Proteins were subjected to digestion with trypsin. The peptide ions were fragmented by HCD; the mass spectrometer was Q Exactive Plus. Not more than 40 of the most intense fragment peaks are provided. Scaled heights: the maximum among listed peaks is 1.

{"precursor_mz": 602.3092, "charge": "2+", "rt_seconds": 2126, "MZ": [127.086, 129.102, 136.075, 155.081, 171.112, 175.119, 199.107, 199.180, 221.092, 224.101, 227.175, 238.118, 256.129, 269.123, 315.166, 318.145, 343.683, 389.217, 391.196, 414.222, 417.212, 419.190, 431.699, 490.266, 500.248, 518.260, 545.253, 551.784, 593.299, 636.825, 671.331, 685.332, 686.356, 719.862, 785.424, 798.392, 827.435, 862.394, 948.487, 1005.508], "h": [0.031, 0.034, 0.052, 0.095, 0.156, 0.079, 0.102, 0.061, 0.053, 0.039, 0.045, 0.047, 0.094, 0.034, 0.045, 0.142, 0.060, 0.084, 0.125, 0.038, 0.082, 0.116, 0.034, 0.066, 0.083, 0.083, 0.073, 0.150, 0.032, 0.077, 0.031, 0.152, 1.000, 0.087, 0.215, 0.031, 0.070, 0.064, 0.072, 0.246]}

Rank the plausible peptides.
#1 TPGYVPNTAQR (confidence 99%)

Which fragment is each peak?
y1 +R = 175.119, y6 = 686.356, y6++ = 343.683, y7 +V = 785.424, y8 +Y = 948.487, y9 +G = 1005.508, y10++ +P = 551.784, b2 +TP = 199.107, b3 +G = 256.129, b4 +Y = 419.190, b5 +V = 518.260, b3-H2O = 238.118, b5-H2O = 500.248, a2 = 171.112, a4 = 391.196, a5 = 490.266, precursor-H2O++ = 593.299, internal-PG-CO = 127.086, internal-PG = 155.081, internal-GY = 221.092, internal-PGY = 318.145, internal-PGYV = 417.212, Y immonium = 136.075

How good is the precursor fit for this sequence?
The error is -0.4 ppm, given a calculated m/z of 602.3095.

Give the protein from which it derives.
Tyrosine--tRNA ligase (AXG93_4278s1140, A0A176W3P8), residues 436 to 446 (not unique: other genes encoding it, 1).

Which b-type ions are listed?
b2, b3, b4 and b5.

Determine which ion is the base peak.
The ion y6 gives the peak at m/z 686.356; it corresponds to the last 6 residues (PNTAQR), charge 1+.